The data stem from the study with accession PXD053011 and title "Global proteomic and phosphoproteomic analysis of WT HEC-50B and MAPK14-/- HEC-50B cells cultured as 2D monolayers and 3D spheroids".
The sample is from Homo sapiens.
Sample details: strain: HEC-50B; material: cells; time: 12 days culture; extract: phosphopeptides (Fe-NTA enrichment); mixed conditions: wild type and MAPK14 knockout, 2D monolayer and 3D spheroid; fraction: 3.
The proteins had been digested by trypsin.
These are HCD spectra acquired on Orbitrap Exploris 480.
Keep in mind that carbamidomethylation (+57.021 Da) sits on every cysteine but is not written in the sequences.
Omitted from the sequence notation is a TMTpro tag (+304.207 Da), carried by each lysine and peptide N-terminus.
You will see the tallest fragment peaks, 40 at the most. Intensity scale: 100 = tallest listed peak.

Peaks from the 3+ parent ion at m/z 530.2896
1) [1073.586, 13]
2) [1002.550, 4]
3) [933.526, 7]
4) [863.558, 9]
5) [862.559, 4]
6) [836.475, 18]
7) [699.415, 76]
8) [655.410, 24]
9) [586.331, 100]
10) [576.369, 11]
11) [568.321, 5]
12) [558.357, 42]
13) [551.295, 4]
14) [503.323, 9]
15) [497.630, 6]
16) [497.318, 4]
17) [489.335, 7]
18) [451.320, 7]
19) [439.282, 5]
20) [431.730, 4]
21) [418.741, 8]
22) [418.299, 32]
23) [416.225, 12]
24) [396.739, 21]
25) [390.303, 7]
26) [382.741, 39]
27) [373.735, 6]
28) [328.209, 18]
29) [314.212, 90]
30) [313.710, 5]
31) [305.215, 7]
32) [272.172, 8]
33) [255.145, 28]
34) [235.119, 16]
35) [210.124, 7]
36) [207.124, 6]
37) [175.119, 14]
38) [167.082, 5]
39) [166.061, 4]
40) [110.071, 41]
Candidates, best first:
* IAS[Phospho]PHNVLRTP - 0.98
Modified residues: phosphorylation on S3; Calculated mass: 1587.8459 Da; Precursor error: +0.7 ppm; Share of listed intensity explained: 46%; Backbone bonds with an ion: 5 of 10; Protein: Isoform 2 of Leucine-rich repeat-containing protein 71 (LRRC71, Q8N4P6-2)
Peak labels: y6 at 699.415, y7 +H at 836.475, y7++ at 418.741, y8 +P at 933.526, b1 +I at 418.299, b2 +A at 489.335, y9-H3PO4 at 1002.550, y10-H3PO4 at 1073.586, b3-H3PO4 at 558.357, b4-H3PO4 at 655.410, b5-H3PO4++ at 396.739, a1 at 390.303, precursor-H3PO4+++ at 497.630, internal-PH-CO at 207.124, internal-PH at 235.119, H immonium at 110.071, tag ion at 305.215